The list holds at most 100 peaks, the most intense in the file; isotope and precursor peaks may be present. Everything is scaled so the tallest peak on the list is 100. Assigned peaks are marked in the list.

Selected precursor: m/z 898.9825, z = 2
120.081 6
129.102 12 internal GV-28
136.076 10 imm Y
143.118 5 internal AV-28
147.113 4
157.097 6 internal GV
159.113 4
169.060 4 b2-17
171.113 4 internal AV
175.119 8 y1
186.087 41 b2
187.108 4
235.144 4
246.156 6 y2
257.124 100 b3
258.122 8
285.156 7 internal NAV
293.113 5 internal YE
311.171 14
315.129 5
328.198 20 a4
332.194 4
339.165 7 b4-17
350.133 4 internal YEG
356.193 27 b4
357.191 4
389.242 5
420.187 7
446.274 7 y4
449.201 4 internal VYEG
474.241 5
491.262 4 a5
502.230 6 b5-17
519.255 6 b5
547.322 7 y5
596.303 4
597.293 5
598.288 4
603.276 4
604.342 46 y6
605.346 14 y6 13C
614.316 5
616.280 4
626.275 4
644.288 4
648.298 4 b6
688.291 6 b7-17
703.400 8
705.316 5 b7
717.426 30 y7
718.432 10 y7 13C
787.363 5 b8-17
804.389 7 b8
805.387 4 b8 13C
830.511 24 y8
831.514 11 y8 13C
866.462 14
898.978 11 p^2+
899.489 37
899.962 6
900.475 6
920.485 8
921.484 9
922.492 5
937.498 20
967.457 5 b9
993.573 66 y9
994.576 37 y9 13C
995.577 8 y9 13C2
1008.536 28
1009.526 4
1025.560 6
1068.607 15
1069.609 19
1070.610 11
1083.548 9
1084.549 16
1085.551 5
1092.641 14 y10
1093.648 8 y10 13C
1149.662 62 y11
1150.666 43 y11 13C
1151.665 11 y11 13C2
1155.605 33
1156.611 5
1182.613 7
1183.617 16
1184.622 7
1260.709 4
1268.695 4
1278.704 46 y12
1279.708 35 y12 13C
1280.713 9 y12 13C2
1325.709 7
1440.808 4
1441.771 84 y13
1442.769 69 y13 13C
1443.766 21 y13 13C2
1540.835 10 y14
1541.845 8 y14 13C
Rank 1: ANAVYEGVYLLGTSIAR (99%)
Modified residues: none | Elemental formula: C81H129N21O25 | Monoisotopic mass: 1795.9468 Da | Error: +2.0 ppm | Intensity explained: 71% | Cleavages seen: 14 of 16 | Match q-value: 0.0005 | Neutral mass: 1795.950 Da | Order taken from the database: A1-N2, S14-I15

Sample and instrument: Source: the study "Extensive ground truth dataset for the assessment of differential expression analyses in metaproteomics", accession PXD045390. Proteolytic enzyme: trypsin. Instrument: Orbitrap Exploris 480; fragmentation: HCD.